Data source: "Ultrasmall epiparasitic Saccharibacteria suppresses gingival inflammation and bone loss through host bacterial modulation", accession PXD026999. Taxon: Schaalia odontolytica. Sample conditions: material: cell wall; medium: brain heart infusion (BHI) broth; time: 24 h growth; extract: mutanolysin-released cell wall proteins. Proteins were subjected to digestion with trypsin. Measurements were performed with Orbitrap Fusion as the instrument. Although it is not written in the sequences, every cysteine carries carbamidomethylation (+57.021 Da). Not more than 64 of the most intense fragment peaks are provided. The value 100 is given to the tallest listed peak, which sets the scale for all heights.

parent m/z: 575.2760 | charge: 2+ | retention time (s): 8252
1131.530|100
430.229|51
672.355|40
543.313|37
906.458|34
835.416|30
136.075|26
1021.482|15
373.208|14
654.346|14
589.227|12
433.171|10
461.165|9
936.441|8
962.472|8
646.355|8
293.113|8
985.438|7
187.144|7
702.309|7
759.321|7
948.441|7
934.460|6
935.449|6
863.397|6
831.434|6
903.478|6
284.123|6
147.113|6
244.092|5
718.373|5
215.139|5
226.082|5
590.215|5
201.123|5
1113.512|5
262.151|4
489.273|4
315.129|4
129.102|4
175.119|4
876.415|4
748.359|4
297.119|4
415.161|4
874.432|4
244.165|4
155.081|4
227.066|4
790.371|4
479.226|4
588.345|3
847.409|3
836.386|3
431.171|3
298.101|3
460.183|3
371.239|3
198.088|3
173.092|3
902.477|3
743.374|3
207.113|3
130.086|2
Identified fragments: y1-H2O = 129.102 | y1-NH3 = 130.086 | immonium Y = 136.075 | y1 = 147.113 | GP internal = 155.081 | b2-H2O = 226.082 | b2-NH3 = 227.066 | b2 = 244.092 | GPE internal = 284.123 | YE internal = 293.113 | b3-H2O = 297.119 | b3-NH3 = 298.101 | b3 = 315.129 | y3 = 373.208 | y4 = 430.229 | b4-H2O = 460.183 | b4-NH3 = 461.165 | y5 = 543.313 | b5-H2O = 589.227 | y6-H2O = 654.346 | y6 = 672.355 | b6-H2O = 702.309 | y7 = 835.416 | y8 = 906.458 | y9 = 1021.482
Proposed peptides:
- QDAYEIGPEK: confident, 99%
Mods: none | Calculated mass: 1148.5350 Da | Share of listed intensity explained: 55% | Cleavages seen: 8 of 9 | Termini: one end was not made by the enzyme | Residues the ladder does not order: P8-E9